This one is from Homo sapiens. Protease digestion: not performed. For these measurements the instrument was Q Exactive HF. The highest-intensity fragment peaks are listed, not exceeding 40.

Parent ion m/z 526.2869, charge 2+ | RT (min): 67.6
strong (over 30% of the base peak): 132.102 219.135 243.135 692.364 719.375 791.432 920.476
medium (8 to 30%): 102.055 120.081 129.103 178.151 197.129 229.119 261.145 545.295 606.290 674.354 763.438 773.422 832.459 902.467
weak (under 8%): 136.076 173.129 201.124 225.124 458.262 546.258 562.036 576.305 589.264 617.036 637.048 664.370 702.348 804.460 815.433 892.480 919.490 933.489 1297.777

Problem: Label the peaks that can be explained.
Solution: 132.102 = y1 +L; 261.145 = y2 +E; 458.262 = b4; 545.295 = b5 +S; 692.364 = b6 +F; 791.432 = b7 +V; 920.476 = b8 +E; 243.135 = y2-H2O; 576.305 = y5-H2O; 674.354 = b6-H2O; 773.422 = b7-H2O; 902.467 = b8-H2O; 664.370 = a6; 763.438 = a7; 892.480 = a8; 173.129 = SL-CO internal; 201.124 = SL internal; 229.119 = VE internal; 102.055 = Imm-E; 120.081 = Imm-F

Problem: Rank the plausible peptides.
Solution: KSLESFVEL
Certainty: secure

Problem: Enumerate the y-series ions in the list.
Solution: y1 and y2.

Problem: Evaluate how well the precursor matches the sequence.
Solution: The calculated value is m/z 526.2871, and the resulting error is -0.5 ppm.

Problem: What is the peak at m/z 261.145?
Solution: The signal at m/z 261.145 is annotated y2: the last 2 residues (EL), charge 1+.